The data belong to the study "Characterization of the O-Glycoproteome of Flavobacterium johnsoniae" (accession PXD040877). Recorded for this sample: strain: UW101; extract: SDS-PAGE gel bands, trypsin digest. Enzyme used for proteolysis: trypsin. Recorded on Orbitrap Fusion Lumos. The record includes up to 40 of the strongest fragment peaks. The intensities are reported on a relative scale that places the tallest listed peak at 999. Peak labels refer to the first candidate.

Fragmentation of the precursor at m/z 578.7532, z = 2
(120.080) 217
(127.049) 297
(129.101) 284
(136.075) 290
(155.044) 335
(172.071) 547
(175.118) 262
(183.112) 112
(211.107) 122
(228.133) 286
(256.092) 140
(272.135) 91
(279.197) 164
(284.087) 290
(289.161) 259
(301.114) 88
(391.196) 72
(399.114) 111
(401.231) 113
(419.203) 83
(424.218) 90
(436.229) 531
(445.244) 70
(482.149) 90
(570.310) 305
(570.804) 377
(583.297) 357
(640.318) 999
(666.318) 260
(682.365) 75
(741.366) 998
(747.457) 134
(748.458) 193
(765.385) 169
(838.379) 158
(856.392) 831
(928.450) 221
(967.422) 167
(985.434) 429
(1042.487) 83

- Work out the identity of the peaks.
  175.118 (y1 +R) | 289.161 (y2 +N) | 436.229 (y3 +F) | 583.297 (y4 +F) | 640.318 (y5 +G) | 741.366 (y6 +T) | 856.392 (y7 +D) | 985.434 (y8 +E) | 172.071 (b2 +GN) | 301.114 (b3 +E) | 272.135 (y2-NH3) | 419.203 (y3-NH3) | 838.379 (y7-H2O) | 967.422 (y8-H2O) | 155.044 (b2-NH3) | 284.087 (b3-NH3) | 399.114 (b4-NH3) | 120.080 (imm(F))

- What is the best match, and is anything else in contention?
  #1 GNEDTGFFNR (0.99)

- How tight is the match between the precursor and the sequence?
  The calculated m/z comes out at 578.7545, for an error of -2.3 ppm.

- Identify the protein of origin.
  RagB/SusD domain protein (Fjoh_2432, A5FH57), residues 352 to 361.

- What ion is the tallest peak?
  The m/z 640.318 peak is y5, meaning the last 5 residues (GFFNR), charge 1+.